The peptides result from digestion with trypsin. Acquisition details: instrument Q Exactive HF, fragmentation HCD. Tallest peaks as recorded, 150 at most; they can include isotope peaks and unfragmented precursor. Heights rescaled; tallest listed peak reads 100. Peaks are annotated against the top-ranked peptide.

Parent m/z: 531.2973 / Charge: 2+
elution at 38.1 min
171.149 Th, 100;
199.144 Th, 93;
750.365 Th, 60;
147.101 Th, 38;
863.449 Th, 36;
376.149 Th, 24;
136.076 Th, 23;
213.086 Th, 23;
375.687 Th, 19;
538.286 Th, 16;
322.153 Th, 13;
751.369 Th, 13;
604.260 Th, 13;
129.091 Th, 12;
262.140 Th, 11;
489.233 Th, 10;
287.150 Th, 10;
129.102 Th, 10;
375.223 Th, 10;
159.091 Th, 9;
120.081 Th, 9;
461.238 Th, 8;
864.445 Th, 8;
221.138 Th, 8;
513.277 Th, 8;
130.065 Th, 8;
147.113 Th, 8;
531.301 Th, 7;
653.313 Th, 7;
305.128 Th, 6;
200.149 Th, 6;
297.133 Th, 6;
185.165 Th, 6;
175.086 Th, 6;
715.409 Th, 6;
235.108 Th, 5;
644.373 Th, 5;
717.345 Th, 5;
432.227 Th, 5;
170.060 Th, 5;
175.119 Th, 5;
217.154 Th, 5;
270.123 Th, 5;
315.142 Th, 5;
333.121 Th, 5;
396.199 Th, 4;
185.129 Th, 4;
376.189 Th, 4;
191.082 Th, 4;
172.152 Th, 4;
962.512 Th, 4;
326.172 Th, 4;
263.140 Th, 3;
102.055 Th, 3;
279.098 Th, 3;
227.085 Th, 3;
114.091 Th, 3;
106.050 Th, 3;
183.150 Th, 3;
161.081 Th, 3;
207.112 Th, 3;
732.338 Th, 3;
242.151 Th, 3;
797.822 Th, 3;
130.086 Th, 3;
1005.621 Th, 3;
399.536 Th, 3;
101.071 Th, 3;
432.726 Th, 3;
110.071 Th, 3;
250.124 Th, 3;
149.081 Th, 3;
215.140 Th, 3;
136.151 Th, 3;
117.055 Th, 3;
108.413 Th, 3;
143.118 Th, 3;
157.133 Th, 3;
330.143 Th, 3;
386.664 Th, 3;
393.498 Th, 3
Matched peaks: 147.113 -> y1, 262.140 -> y2, 375.223 -> y3, 538.286 -> y4, 653.313 -> y5, 750.365 -> y6, 375.687 -> y6++, 863.449 -> y7, 432.227 -> y7++, 962.512 -> y8, 199.144 -> b2, 129.102 -> y1-H2O, 130.086 -> y1-NH3, 171.149 -> a2, 213.086 -> internal PD, 279.098 -> internal DY, 326.172 -> internal LPD, 376.149 -> internal PDY, 489.233 -> internal LPDY, 604.260 -> internal PDYLD, 136.076 -> immonium Y, 172.152 -> a2 M+1, 200.149 -> b2 M+1, 376.189 -> y6++ M+1, 432.726 -> y7++ M+1, 751.369 -> y6 M+1, 864.445 -> y7 M+1
Match: VVLPDYLDK
Confidence: confident, 99%
Lower-ranked matches: n/a
Elemental formula: C50H80N10O15; Calculated mass: 1060.5805 Da; Error: -0.4 ppm; Matched intensity: 64%; Bond coverage: 8 of 8; Observed mass: 1060.580 Da